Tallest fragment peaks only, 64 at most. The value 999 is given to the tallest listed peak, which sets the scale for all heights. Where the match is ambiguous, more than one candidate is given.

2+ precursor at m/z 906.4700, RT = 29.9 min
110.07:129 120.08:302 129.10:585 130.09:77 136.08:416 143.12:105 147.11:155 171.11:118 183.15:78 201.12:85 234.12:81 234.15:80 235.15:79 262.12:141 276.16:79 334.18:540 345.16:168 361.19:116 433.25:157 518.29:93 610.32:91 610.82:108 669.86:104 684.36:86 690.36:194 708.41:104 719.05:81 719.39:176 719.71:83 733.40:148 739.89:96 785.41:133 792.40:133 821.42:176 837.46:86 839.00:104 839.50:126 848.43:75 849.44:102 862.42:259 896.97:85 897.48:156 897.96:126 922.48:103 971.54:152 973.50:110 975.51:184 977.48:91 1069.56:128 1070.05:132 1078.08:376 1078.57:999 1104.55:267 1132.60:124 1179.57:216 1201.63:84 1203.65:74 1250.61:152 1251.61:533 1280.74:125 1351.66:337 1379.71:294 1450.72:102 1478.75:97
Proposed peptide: AVYVKFEISQELEEK
Assignment confidence: very likely, 90%
Other possibilities: nothing close
Chemical formula: C83H130N18O27
Precursor mass error: -5.4 ppm
Bond coverage: 10 of 14
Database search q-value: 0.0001
Protein: Large ribosomal subunit protein eL8 (rpl7ae, P62426)
Species: Methanococcus maripaludis
Stretches of unproven order: A1-V2, S9-E11, L12-E13
Peak annotations: 120.08 immonium F, 129.10 y1-H2O, 130.09 y1-NH3, 136.08 immonium Y, 143.12 a2, 147.11 y1, 171.11 b2, 201.12 IS internal, 276.16 y2, 334.18 b3, 433.25 b4, 518.29 y4, 690.36 y11²⁺, 708.41 b6, 739.89 y12²⁺, 821.42 y13²⁺, 837.46 b7, 862.42 y7, 897.48 precursor-H2O²⁺, 897.96 precursor-NH3²⁺, 975.51 y8, 1104.55 y9, 1251.61 y10, 1379.71 y11

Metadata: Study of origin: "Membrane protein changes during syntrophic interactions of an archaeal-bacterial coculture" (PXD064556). The study covers Nitratidesulfovibrio vulgaris str. Hildenborough and Methanococcus maripaludis S2. The proteins had been digested by trypsin. Measured on Orbitrap Exploris 480 (HCD).